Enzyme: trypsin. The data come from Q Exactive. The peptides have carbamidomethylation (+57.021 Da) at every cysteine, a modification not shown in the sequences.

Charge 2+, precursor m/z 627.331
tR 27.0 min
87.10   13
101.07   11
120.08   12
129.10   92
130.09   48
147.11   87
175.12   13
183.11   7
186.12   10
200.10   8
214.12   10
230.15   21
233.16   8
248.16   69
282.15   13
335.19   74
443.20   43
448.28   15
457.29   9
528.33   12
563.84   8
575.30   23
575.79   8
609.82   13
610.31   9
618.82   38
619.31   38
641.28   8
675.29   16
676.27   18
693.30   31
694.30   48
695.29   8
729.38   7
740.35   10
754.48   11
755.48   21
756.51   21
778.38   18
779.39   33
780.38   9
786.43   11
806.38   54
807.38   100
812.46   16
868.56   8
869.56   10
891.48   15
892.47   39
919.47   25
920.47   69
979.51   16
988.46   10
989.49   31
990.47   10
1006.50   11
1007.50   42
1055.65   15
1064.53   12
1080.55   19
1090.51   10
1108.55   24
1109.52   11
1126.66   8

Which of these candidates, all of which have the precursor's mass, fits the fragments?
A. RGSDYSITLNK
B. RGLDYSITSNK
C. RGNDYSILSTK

The answer is RGNDYSILSTK, option C.

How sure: 0.99
Fragment annotation: 147.11 = y1 | 248.16 = y2 | 335.19 = y3 | 448.28 = y4 | 443.20 = b4 | 693.30 = b6 | 806.38 = b7 | 919.47 = b8 | 1006.50 = b9 | 129.10 = y1-18 | 130.09 = y1-17 | 230.15 = y2-18 | 675.29 = b6-18 | 676.27 = b6-17 | 1090.51 = b10-17 | 778.38 = a7 | 891.48 = a8 | 618.82 = parent-17^2+